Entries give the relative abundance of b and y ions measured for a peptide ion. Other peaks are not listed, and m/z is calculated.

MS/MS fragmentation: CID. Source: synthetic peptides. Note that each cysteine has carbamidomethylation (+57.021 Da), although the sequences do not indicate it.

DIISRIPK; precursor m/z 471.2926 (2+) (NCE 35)
147.113 2 y1
229.118 34 b2
244.166 42 y2
293.171 1 b5++
300.695 2 y5++
342.202 9 b3
349.713 3 b6++
357.250 72 y3
398.240 6 b7++
413.779 84 y7++
429.234 3 b4
513.351 9 y4
585.336 25 b5
600.383 82 y5
698.420 70 b6
713.467 100 y6
795.472 2 b7

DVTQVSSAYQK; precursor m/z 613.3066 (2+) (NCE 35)
215.103 7 b2
275.171 6 y2
316.150 7 b3
438.235 27 y3
444.209 14 b4
506.259 73 y9++
509.272 14 y4
543.277 53 b5
555.793 17 y10++
596.304 53 y5
630.309 16 b6
683.336 100 y6
717.341 4 b7
782.404 41 y7
788.378 11 b8
910.463 14 y8
951.442 7 b9
1011.511 14 y9
1079.500 16 b10

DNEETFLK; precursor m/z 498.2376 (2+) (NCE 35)
147.113 12 y1
230.077 36 b2
260.197 23 y2
359.120 19 b3
383.703 10 y6++
407.265 32 y3
440.724 22 y7++
488.162 10 b4
508.313 56 y4
589.210 13 b5
637.356 74 y5
736.278 6 b6
766.398 100 y6
849.362 19 b7

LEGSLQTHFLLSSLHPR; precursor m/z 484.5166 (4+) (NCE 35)
243.134 7 b2
272.172 1 y2
409.231 2 y3
516.960 3 y13+++
545.970 2 y14+++
564.978 100 y15+++
607.992 8 y16+++
654.365 2 y11++
696.379 2 y6
718.394 1 y12++

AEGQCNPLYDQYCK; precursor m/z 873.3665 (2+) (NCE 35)
307.143 8 y2
386.167 4 b4
470.207 12 y3
546.198 5 b5
598.265 20 y4
660.241 12 b6
680.787 4 y10++
713.292 68 y5
744.816 4 y11++
757.293 2 b7
773.327 40 y12++
837.848 2 y13++
876.356 3 y6
989.440 7 y7
1033.441 23 b9
1086.492 100 y8
1148.468 14 b10
1200.535 30 y9
1276.526 7 b11
1360.566 21 y10
1439.590 6 b12
1545.646 2 y12
1599.620 5 b13

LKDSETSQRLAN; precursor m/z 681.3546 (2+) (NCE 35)
242.186 8 b2
317.182 1 y3
357.213 11 b3
444.245 3 b4
473.283 10 y4
523.267 6 b9++
573.288 17 b5
579.809 33 b10++
601.342 27 y5
615.328 100 b11++
624.813 25 y11++
674.336 9 b6
688.374 10 y6
761.368 3 b7
789.421 31 y7
889.426 9 b8
918.464 8 y8
1005.496 26 y9
1045.527 8 b9
1120.523 57 y10
1158.611 3 b10
1229.648 3 b11

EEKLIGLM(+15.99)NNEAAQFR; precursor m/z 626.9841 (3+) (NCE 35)
250.639 2 b4++
259.092 2 b2
261.145 2 y4++
296.664 3 y5++
322.187 31 y2
361.185 3 y6++
387.187 3 b3
392.234 2 b7++
418.206 5 y7++
450.246 35 y3
465.752 4 b8++
475.228 11 y8++
500.271 9 b4
521.283 62 y4
522.773 3 b9++
548.746 65 y9++
579.795 13 b10++
592.320 100 y5
605.288 21 y10++
613.356 36 b5
633.798 14 y11++
644.316 20 b11++
679.835 16 b12++
690.340 28 y12++
715.353 7 b13++
721.363 30 y6
746.882 14 y13++
779.383 11 b14++
783.461 19 b7
810.930 18 y14++
835.406 7 y7
852.917 8 b15++
875.451 4 y15++
930.496 5 b8
949.449 18 y8
1044.539 1 b9
1096.484 2 y9

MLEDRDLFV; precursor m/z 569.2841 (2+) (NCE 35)
245.132 5 b2
265.155 16 y2
374.174 2 b3
382.701 3 y6++
437.210 3 b7++
447.222 2 y7++
489.201 3 b4
493.266 3 y4
503.764 4 y8++
510.745 100 b8++
645.302 2 b5
649.367 1 y5
760.329 3 b6
764.394 5 y6
873.413 35 b7
893.436 17 y7
1006.520 3 y8
1020.482 16 b8

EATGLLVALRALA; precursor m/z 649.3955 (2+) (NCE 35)
203.139 2 y2
274.176 3 y3
357.237 4 y7++
430.277 16 y4
470.321 2 y9++
472.240 3 b5
498.832 2 y10++
512.811 11 b10++
543.361 10 y5
548.330 83 b11++
549.356 6 y11++
585.324 8 b6
604.872 100 b12++
614.398 13 y6
684.393 5 b7
713.467 10 y7
755.430 7 b8
826.551 7 y8
868.514 10 b9
1024.615 14 b10
1095.652 47 b11
1097.704 1 y11

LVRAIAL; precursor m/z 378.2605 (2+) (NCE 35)
132.102 83 y1
203.139 100 y2
213.160 20 b2
277.195 3 b5++
312.713 6 b6++
369.261 54 b3
440.298 6 b4
543.361 31 y5
553.382 69 b5
624.419 63 b6

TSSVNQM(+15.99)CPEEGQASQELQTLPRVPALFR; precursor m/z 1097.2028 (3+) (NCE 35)
478.295 16 y8++
489.230 1 b5
534.837 3 y9++
585.361 7 y10++
603.361 4 y5
617.289 2 b6
649.391 9 y11++
702.430 2 y6
705.933 5 y12++
764.324 3 b7
770.454 9 y13++
834.483 7 y14++
877.999 17 y15++
913.518 21 y16++
924.355 4 b8
977.547 5 y17++
1006.058 59 y18++
1070.579 12 y19++
1135.100 2 y20++
1183.627 100 y21++
1263.642 58 y22++
1279.493 3 b11
1336.514 2 b12
1337.160 40 y23++
1344.124 2 b24++
1392.650 12 b25++
1401.189 19 y24++
1428.169 2 b26++
1458.211 21 y25++
1464.573 2 b13
1507.745 1 y26++
1535.610 1 b14

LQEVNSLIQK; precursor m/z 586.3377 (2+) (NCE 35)
242.150 34 b2
275.171 6 y2
371.193 18 b3
388.255 12 y3
470.261 15 b4
501.340 10 y4
529.796 14 y9++
671.336 4 b6
702.414 32 y6
784.420 5 b7
801.483 32 y7
897.504 6 b8
930.525 100 y8
1025.563 8 b9

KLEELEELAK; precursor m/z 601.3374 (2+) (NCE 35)
218.150 8 y2
242.186 8 b2
331.234 13 y3
371.229 7 b3
460.277 20 y4
500.271 5 b4
528.285 2 b9++
537.290 2 y9++
589.319 17 y5
613.356 5 b5
702.403 28 y6
742.398 12 b6
831.446 34 y7
871.441 23 b7
960.488 100 y8
984.525 20 b8
1055.562 31 b9
1073.573 93 y9